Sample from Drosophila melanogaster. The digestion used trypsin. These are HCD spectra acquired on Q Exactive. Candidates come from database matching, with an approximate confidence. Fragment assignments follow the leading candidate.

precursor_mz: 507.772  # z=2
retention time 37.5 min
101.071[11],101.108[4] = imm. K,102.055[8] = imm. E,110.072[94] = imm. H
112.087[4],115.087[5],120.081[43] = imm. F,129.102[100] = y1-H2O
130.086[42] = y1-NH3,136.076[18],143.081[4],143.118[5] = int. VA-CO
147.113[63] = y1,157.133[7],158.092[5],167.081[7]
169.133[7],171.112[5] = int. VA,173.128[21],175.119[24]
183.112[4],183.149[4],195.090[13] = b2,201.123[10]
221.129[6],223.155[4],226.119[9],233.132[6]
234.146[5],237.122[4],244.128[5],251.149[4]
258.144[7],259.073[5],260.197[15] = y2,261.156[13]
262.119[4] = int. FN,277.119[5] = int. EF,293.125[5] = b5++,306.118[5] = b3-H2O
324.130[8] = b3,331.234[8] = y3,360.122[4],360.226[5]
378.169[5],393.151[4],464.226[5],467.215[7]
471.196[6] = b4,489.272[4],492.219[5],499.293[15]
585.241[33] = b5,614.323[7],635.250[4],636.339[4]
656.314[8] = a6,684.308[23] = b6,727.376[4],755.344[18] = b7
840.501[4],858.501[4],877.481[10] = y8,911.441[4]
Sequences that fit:
- HGEFNVALK, probability 99%
Modifications: none
Molecular formula: C46H71N13O13
Calculated monoisotopic mass: 1013.5294 Da
Share of listed intensity explained: 65%
Source protein: Dorsal interacting protein 1, isoform B (Dlip1, M9PGR0)
Protein positions: 82-90
Residues whose order the peaks leave open: none